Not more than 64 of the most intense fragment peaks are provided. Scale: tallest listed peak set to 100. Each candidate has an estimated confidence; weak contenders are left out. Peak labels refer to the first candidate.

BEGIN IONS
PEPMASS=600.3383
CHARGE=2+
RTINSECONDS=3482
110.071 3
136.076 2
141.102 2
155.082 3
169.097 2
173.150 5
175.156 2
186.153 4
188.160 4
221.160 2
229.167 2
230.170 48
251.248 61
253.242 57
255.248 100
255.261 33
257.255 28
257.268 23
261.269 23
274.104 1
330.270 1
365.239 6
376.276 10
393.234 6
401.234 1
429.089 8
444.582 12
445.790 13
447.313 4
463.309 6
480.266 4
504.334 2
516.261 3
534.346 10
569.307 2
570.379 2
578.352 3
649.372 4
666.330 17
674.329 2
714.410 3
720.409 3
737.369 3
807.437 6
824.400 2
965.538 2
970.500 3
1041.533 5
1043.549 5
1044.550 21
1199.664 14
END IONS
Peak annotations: Imm-Y (136.076) | whole tag (230.170) | a1 (365.239) | y1 (376.276) | b1 (393.234) | y2 (463.309) | b2 (480.266) | y3 (534.346) | y4 (649.372) | b4 (666.330) | y5 (720.409) | b5 (737.369) | y6 (807.437) | b6 (824.400) | parent (1199.664)
Sequences that fit:
1) [TMT6plex]-YSADASK[TMT6plex] (probable, 90%)
Elemental formula: C47[13C]8H88N10[15N]2O17; Monoisotopic mass: 1198.6599 Da; Explained intensity: 24%; Cleavages seen: 6 of 6; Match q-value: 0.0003; Measured neutral mass: 1198.662 Da

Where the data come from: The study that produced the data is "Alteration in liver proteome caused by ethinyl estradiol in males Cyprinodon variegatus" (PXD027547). Derived from Cyprinodon variegatus. For digestion, trypsin was used. The spectra were recorded on LTQ Orbitrap Elite.